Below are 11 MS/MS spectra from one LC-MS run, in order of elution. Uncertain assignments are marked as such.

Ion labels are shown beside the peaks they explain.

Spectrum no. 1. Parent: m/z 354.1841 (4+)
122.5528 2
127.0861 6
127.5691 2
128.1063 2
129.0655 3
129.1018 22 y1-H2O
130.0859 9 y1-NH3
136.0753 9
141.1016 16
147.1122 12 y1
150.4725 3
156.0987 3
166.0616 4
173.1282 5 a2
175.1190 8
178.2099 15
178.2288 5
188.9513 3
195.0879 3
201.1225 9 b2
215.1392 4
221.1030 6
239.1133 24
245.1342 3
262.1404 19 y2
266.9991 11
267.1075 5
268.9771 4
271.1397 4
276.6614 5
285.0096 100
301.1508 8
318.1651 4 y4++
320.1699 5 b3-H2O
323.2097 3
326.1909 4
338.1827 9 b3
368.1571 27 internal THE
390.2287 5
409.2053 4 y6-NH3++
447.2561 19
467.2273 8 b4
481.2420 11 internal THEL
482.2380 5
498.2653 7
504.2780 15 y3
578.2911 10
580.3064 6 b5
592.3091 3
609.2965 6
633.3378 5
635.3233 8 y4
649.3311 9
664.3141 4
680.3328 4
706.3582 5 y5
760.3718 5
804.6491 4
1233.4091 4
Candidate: VTHELQAMK(+114.04)DK (confidence 99%)

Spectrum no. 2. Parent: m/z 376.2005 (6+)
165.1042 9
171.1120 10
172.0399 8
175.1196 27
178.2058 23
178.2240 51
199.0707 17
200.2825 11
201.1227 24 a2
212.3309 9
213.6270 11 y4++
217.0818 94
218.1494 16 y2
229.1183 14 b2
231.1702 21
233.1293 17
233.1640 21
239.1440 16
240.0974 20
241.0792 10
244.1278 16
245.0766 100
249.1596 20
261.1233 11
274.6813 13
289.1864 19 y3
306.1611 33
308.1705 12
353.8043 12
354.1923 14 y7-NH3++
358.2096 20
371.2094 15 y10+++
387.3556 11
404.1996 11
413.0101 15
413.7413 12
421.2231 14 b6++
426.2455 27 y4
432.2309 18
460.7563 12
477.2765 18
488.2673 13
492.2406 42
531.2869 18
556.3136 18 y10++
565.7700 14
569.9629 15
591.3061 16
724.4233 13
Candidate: VEQIK(+114.04)EYHHLHQAVHAAK (confidence 90%)

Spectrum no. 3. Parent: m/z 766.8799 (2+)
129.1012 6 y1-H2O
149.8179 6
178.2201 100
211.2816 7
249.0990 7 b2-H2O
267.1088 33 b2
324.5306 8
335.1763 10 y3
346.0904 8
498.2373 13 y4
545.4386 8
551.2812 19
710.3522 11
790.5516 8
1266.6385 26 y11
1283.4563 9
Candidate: HEAEK(+114.04)LAAAYGMK (confidence 90%)

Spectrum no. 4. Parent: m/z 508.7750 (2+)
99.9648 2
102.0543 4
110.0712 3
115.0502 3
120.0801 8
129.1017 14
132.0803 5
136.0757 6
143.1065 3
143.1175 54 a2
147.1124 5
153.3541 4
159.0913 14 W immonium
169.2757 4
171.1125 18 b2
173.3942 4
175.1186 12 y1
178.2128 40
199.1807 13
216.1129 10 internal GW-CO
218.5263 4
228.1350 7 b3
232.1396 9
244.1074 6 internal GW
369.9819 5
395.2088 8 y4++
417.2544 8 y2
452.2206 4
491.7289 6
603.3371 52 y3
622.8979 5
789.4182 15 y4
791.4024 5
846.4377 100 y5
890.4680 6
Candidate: AVGWWK(+114.04)R (confidence 99%)

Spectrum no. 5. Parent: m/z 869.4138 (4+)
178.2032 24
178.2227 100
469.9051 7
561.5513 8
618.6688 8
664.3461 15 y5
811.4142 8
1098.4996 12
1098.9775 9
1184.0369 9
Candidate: HK(+114.04)GEM(+15.99)AYIVVQNHMNLSENASNNVPFSWK (confidence 35%); alternatively HK(+114.04)GEMAYIVVQNHM(+15.99)NLSENASNNVPFSWK (confidence 25%)

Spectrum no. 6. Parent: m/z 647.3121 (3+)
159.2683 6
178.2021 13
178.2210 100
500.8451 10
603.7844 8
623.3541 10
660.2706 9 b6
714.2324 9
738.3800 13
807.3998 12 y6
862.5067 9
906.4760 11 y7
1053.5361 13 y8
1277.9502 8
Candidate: C(+57.02)GEEIAVQFVDM(+15.99)VK(+114.04)GK (confidence 85%)

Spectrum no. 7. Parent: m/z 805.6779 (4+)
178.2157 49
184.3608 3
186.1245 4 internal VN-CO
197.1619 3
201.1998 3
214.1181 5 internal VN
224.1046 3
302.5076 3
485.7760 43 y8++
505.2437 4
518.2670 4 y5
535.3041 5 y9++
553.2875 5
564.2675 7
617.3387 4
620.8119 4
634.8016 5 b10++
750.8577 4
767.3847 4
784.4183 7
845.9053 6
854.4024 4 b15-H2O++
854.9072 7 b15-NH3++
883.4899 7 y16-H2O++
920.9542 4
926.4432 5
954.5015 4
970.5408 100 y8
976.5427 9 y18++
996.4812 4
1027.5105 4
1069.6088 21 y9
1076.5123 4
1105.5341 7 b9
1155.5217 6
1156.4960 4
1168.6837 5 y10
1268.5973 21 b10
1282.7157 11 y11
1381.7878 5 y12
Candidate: LPDYKPYPMYPATTSLVNVVPK(+114.04)LNATGR (confidence 90%)

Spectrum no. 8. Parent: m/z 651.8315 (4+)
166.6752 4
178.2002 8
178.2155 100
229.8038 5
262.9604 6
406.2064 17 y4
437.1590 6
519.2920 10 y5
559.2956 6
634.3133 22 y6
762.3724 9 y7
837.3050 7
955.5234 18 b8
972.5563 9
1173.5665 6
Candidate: TVNREELLK(+114.04)QAESVMQDLGSSR (confidence 60%)

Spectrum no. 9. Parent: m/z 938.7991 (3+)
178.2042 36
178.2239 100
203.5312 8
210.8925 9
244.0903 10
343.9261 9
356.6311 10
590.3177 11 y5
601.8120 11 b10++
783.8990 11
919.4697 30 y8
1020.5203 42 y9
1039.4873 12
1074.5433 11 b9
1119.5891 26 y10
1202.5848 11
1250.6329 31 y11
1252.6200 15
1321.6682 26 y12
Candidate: LK(+114.04)TSTSNVEQYQAMVTSLEESLNK (confidence 90%)

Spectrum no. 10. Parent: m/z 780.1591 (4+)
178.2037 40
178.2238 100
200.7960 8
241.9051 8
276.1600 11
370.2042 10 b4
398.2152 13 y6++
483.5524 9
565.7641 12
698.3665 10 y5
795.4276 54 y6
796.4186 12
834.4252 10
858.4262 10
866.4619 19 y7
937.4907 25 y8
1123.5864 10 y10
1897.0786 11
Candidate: LGQALTEVYAK(+114.04)ANSFTVSSVAAPSWLHR (confidence 60%)

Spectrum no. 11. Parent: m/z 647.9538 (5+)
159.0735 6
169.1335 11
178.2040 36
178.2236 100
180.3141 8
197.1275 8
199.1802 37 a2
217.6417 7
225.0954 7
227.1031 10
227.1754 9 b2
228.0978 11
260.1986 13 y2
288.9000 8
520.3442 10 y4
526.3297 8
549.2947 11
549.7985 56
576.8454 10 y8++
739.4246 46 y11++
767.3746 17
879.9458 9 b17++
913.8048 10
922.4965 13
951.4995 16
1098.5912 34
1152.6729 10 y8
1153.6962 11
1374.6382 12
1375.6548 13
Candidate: LLGTSADVDIHHLASLDPEVYK(+114.04)NLLFLK (confidence 60%)

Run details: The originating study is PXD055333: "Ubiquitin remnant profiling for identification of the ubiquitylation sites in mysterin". This sample is of Homo sapiens origin. Experimental condition: strain: HEK293T; material: cells; genotype: mysterin wild type overexpression; extract: K-ε-GG ubiquitin remnant peptide enrichment. Proteins were digested with trypsin. Note that the data were acquired on Orbitrap Fusion Lumos with HCD fragmentation.